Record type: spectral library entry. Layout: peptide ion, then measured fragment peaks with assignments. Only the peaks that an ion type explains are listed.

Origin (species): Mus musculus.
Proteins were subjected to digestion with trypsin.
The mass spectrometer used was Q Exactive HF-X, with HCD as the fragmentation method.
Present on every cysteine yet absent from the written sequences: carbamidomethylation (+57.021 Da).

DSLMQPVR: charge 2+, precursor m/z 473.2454
101.071 19 imm. Q
104.053 29 imm. M
158.093 9 y1-17
175.072 18 a2
175.119 100 y1
203.066 15 b2
298.140 40 b3-18
316.149 16 b3
354.216 10 y3-17
371.240 61 y3
481.288 11 y4-18
482.275 15 y4-17
499.299 62 y4
630.340 91 y5
743.428 28 y6
771.376 10 b7
Match confidence: almost certain, 98%